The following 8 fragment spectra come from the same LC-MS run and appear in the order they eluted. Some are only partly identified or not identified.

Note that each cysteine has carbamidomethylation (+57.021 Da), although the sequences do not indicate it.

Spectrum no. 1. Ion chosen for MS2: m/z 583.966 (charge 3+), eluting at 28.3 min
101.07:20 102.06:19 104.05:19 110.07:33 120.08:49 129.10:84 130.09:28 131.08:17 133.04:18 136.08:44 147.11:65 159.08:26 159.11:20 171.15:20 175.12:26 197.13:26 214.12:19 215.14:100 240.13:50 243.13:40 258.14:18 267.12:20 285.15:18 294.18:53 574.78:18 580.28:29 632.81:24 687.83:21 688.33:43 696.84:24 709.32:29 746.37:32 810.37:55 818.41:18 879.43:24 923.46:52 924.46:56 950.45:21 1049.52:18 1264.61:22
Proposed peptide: ASVVQSQVDKNSPDFK at M+1 [0.99]
Fragment ions:
101.07,imm. Q
120.08,imm. F
129.10,y1-H2O
130.09,y1-NH3
131.08,a2
147.11,y1
159.08,b2
240.13,b3-H2O
258.14,b3
294.18,y2
580.28,y10-H2O++
632.81,y11++
687.83,y12-H2O++
688.33,y12-NH3++
696.84,y12++
746.37,y13++
818.41,y7-NH3
950.45,y8
1049.52,y9
1264.61,y11

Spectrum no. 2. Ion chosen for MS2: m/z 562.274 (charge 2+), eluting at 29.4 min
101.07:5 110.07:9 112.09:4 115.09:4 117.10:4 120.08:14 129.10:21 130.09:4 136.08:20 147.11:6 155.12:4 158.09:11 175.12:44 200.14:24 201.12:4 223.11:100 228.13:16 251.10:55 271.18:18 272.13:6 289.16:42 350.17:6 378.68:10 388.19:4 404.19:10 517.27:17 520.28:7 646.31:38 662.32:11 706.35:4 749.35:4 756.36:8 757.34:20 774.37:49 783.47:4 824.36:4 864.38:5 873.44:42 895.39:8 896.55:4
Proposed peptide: SYVQELDNR [0.99]
Fragment ions:
101.07,imm. Q
112.09,imm. R-NH3
136.08,imm. Y
158.09,y1-NH3
175.12,y1
200.14,internal VQ-CO
223.11,a2
228.13,internal VQ
251.10,b2
272.13,y2-NH3
289.16,y2
350.17,b3
378.68,y6-H2O++
404.19,y3
517.27,y4
646.31,y5
756.36,y6-H2O
757.34,y6-NH3
774.37,y6
873.44,y7

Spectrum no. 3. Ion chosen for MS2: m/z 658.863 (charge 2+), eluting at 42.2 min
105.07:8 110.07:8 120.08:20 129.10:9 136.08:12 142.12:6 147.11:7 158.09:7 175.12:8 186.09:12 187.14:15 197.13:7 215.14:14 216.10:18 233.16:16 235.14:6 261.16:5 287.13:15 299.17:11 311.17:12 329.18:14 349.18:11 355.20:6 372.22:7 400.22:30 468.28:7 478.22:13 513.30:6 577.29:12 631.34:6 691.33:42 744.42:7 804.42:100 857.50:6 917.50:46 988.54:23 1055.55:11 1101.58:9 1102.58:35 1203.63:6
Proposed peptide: unassigned

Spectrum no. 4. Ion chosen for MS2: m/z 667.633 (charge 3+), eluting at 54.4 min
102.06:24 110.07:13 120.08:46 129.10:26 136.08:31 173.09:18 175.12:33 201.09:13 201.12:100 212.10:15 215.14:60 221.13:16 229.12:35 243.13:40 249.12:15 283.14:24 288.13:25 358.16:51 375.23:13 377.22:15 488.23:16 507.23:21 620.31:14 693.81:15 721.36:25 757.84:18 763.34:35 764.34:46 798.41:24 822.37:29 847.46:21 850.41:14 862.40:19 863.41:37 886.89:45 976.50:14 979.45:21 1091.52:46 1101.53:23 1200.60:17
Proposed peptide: DLEEQSLANEETINSMR + a sodium ion in place of a proton (+21.982 Da) (site open) [0.90]
Fragment ions:
102.06,imm. E
175.12,y1
201.12,a2
229.12,b2
358.16,b3
507.23,y4
620.31,y5
693.81,y12++
721.36,y6
757.84,y13++
822.37,y14++
850.41,y7
886.89,y15++

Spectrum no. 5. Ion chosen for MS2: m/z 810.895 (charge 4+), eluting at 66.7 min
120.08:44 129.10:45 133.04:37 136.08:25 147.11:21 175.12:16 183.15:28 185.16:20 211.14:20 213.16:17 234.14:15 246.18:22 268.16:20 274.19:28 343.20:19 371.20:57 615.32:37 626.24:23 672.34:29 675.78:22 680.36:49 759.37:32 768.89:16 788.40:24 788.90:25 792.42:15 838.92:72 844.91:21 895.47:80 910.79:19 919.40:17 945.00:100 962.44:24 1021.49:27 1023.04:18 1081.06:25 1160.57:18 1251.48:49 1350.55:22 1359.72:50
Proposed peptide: RVDPFGSCCDGVVITSEPLKDNELFEVR at M+2 [0.99]
Fragment ions:
120.08,b2-NH3++
133.04,imm. C(cam)
175.12,y1
183.15,internal PL-CO
185.16,internal VI-CO
211.14,internal PL
213.16,internal VI
274.19,y2
371.20,b3
615.32,b5
626.24,b11++
672.34,b6
675.78,b12++
680.36,y11++
759.37,b7
788.40,y13++
788.90,y13++ isotope
792.42,y6
838.92,y14++
895.47,y15++
919.40,b8
945.00,y16++
1021.49,y8
1023.04,y18++
1160.57,y20++
1251.48,b11
1350.55,b12
1359.72,y11

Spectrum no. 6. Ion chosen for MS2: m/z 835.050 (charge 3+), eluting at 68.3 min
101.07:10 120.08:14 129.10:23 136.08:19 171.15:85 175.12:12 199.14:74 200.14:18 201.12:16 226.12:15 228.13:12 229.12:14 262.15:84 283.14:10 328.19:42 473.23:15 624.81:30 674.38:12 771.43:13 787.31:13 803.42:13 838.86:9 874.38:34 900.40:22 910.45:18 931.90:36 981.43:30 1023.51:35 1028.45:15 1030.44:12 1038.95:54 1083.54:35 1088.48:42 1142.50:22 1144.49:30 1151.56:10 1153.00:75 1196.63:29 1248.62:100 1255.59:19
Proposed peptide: VVEVDVDASNLNSNDCFILDSR with a sodium ion in place of a proton (+21.982 Da); the site is not settled [0.40]
Fragment ions:
120.08,imm. F
171.15,a2
175.12,y1
199.14,b2
200.14,internal NL-CO
201.12,internal VE-CO
228.13,internal NL
229.12,internal VE
262.15,y2
328.19,b3
473.23,y4-NH3
838.86,y14++
874.38,y15++
910.45,y7
931.90,y16++
981.43,y17++
1038.95,y18++
1088.48,y19++
1144.49,y20-NH3++
1153.00,y20++

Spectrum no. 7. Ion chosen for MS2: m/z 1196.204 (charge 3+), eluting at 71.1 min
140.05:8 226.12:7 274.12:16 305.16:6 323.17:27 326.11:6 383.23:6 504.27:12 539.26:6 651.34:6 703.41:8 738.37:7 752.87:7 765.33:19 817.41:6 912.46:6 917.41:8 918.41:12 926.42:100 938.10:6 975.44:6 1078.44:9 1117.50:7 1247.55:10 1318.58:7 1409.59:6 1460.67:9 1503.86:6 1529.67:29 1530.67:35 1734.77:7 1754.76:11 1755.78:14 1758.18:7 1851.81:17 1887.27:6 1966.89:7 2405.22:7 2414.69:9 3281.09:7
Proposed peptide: LCPSVVGQAM[Oxidation]MGCLVN[Deamidated]PPQPGEESYESFTQQK at M+1 [0.80]
Fragment ions:
226.12,internal PQ
274.12,b2
323.17,internal PPQ
383.23,internal PSVV
504.27,y4
539.26,b5-H2O
651.34,y5
738.37,y6
765.33,y13++
912.46,b9
917.41,y16-H2O++
926.42,y16++
975.44,y17-NH3++
1117.50,y9
1247.55,b12
1529.67,y13
1530.67,y13 isotope
1734.77,b16
1754.76,y15
1755.78,y15 isotope
1851.81,y16
1966.89,y17

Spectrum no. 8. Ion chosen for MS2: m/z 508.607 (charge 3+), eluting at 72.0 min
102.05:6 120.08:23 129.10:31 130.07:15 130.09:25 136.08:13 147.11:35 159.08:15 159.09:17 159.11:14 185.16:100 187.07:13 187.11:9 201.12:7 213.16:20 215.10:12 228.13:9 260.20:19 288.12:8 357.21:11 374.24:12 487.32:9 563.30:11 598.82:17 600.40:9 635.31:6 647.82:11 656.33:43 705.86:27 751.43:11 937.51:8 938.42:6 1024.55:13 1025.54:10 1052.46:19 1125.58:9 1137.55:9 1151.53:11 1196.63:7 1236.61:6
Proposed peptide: IVDATSWELLNLK + a sodium ion in place of a proton (+21.982 Da) (site open) [0.90]
Fragment ions:
129.10,y1-H2O
130.09,y1-NH3
147.11,y1
159.08,internal DA-CO
159.09,imm. W
185.16,a2
187.07,internal DA
187.11,internal VD-CO
213.16,b2
215.10,internal VD
228.13,internal LN
260.20,y2
288.12,internal DAT
357.21,y3-NH3
374.24,y3
487.32,y4
563.30,y9++
598.82,y10++
600.40,y5
647.82,y11-NH3++
656.33,y11++
705.86,y12++
751.43,y6
937.51,y7
1024.55,y8
1125.58,y9
1196.63,y10

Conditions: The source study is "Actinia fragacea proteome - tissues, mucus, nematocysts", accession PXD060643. The sample was taken from Actinia fragacea. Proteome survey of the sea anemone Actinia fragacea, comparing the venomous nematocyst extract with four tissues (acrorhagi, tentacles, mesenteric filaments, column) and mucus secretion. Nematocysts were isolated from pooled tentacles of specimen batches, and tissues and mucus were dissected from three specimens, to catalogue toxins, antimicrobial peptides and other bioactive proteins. Sample conditions: material: nematocysts; extract: SDT buffer protein extract, trypsin digest. The digest was prepared with trypsin. The data come from Q Exactive HF.